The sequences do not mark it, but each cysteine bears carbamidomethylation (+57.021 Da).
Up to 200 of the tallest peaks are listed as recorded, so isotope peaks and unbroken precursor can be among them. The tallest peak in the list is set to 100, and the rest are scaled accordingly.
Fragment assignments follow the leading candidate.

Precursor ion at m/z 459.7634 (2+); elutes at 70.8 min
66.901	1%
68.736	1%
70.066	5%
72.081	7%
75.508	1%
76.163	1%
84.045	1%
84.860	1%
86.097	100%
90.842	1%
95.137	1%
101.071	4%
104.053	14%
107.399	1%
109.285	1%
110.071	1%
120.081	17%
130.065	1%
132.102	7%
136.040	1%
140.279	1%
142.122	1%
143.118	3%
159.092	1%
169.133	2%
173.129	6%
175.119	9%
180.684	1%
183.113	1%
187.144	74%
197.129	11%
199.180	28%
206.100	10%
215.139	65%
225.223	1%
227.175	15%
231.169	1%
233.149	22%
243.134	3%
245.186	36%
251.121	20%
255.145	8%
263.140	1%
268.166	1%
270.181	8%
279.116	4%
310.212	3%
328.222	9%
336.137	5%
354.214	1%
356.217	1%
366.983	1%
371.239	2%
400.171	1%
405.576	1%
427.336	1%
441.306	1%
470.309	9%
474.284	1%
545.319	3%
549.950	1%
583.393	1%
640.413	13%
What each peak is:
mz,ion
175.12,y1 +R
371.24,y3 +VP
470.31,y4 +V
583.39,y5 +I
640.41,y6 +G
279.12,b2 +MF
336.14,b3 +G
255.15,y2-NH3
354.21,y3-NH3
251.12,a2
270.18,int GIV
70.07,P immonium
72.08,V immonium
86.10,L/I immonium
104.05,M immonium
120.08,F immonium
Proposed peptide: MFGIVVPR
Match probability: 0.75
Competing matches: none found
Precursor neutral mass: 917.512 Da

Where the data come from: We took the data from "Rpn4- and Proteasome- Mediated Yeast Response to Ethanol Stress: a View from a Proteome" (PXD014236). The sample was taken from Saccharomyces cerevisiae. Experimental condition: medium: YPD. The digest was prepared with trypsin. The data come from Q Exactive HF.